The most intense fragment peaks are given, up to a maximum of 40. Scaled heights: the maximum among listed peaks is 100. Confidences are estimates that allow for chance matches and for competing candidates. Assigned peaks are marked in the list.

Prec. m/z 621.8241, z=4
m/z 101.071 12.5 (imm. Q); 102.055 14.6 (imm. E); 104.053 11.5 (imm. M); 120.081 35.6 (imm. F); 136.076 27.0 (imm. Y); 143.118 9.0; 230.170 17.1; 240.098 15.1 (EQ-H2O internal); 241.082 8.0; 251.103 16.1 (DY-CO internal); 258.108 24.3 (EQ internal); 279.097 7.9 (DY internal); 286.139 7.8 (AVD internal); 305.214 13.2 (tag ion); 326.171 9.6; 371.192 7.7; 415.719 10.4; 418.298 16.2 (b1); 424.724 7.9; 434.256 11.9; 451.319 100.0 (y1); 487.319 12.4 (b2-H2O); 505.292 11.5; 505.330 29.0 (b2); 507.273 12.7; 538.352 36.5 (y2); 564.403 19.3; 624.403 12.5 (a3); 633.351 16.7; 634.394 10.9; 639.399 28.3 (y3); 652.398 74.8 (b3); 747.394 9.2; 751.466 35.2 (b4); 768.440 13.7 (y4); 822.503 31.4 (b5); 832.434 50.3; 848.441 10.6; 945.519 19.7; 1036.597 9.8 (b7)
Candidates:
- [TMTpro]-LSFVAVDYEQEMETSK[TMTpro] - near certain, 99%
Formula: C98[13C]14H176N20[15N]4O36S
Mass error: -3.1 ppm
Backbone bonds with an ion: 10 of 15
Neutral mass: 2483.267 Da

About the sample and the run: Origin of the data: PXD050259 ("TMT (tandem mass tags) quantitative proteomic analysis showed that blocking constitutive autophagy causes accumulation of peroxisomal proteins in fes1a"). The analysed material came from Arabidopsis thaliana. Experimental condition: material: seedlings; medium: MS solid medium. The digesting enzyme was trypsin. Instrument = Q Exactive HF; fragmentation = HCD.